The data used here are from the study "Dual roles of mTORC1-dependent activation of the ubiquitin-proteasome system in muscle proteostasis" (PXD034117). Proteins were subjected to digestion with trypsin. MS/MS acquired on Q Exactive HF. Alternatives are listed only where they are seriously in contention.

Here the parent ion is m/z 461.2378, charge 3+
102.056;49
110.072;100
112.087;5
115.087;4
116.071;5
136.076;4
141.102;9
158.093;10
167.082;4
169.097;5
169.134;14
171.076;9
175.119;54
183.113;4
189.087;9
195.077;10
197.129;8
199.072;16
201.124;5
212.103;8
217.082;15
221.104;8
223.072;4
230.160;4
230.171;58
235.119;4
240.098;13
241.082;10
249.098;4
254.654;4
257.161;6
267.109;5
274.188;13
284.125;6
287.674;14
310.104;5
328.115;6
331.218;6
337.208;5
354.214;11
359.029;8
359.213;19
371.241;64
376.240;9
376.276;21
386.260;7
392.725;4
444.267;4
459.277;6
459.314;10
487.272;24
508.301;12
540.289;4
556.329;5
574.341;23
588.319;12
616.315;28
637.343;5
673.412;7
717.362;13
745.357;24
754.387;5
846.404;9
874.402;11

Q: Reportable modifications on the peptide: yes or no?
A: Affirmative: a TMT 6/10/11-plex tag on the N-terminus.

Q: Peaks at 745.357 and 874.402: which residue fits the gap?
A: Between the peaks lies a gap of 129.045, matching glutamate (E), for which the residue mass is 129.043.

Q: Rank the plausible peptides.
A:
  (+229.16)-EQEEEHPVR: 0.99

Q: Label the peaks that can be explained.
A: y1 = 175.12; y2 = 274.19; y3 = 371.24; y4 = 508.30; y4++ = 254.65; y5 = 637.34; b1 = 359.21; b2 = 487.27; b3 = 616.32; b4 = 745.36; b5 = 874.40; y1-NH3 = 158.09; y2-NH3 = 257.16; y3-NH3 = 354.21; a1 = 331.22; a2 = 459.28; a3 = 588.32; a4 = 717.36; a5 = 846.40; int(PV-CO) = 169.13; int(PV) = 197.13; int(HP) = 235.12; int(EH-H2O) = 249.10; int(EH) = 267.11; Imm-E = 102.06; Imm-H = 110.07; Imm-R-NH3 = 112.09; tag ion = 230.17